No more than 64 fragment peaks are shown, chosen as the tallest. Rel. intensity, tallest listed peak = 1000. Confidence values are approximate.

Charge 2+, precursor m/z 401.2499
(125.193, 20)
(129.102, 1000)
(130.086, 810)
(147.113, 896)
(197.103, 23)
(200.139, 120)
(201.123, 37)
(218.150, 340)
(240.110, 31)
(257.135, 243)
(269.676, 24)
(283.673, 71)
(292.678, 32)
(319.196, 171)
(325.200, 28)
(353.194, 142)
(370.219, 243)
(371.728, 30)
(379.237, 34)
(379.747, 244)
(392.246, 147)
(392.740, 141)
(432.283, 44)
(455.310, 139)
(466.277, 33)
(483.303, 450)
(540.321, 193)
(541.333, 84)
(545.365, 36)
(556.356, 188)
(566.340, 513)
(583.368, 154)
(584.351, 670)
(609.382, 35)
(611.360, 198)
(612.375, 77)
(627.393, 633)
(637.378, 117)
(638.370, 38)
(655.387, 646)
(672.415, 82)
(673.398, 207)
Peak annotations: 147.113 y1 +K, 218.150 y2 +A, 319.196 y3 +T, 432.283 y4 +L, 545.365 y5 +I, 257.135 b2 +[Carbamyl]-GR, 370.219 b3 +I, 483.303 b4 +L, 584.351 b5 +T, 292.678 b5^2, 655.387 b6 +A, 129.102 y1-H2O, 130.086 y1-NH3, 200.139 y2-H2O, 201.123 y2-NH3, 240.110 b2-NH3, 353.194 b3-NH3, 466.277 b4-NH3, 566.340 b5-H2O, 283.673 b5-H2O^2, 637.378 b6-H2O, 455.310 a4, 556.356 a5, 627.393 a6, 392.246 parent-H2O^2, 392.740 parent-NH3^2
Likeliest peptide: [Carbamyl]-GRILTAK
Est. probability: 0.45
Other contenders: [Carbamyl]-GRLLTAK, 0.45
Neutral mass: 800.485 Da

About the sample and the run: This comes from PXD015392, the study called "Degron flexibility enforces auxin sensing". Sample organism: Arabidopsis thaliana. enzyme=trypsin. Tandem mass spectra were obtained on Q Exactive Plus.